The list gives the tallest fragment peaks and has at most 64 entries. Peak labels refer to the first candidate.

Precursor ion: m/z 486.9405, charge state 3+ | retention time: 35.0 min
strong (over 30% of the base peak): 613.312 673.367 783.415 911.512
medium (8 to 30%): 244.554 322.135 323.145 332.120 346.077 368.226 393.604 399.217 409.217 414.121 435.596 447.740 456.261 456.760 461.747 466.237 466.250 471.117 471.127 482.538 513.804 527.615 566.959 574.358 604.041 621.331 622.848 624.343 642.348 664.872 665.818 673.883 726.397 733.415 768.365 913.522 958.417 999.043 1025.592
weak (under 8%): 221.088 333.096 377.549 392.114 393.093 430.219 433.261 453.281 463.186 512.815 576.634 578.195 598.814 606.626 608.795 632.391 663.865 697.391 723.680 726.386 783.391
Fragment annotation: [(409.22, "y_3 +FRS"), (466.24, "y_4 +G"), (613.31, "y_5 +F"), (726.40, "y_6 +I"), (783.42, "y_7 +G"), (911.51, "y_8 +K"), (456.26, "y_8(2+)"), (622.85, "y_11(2+) +GYI"), (673.37, "y_12(2+) +T"), (733.42, "b_7"), (447.74, "y_8-NH3(2+)")]
Leading candidate: LTGYIKGIFGFRS - very strong, 99%
Modifications: none
Molecular formula: C70H107N17O17
Theoretical neutral mass: 1457.8031 Da
Precursor error: -2.3 ppm
Intensity explained: 41%
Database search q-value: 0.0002
Source protein: Signal recognition particle subunit SRP68 (Srp68, Q8BMA6)
Protein positions: 613-625
Precursor neutral mass: 1457.800 Da

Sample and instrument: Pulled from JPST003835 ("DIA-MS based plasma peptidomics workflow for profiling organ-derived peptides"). Taxonomy: Mus musculus. Experimental condition: material: kidney; extract: endogenous peptide extract. Prep note: protease digestion skipped. MS/MS acquired on timsTOF HT.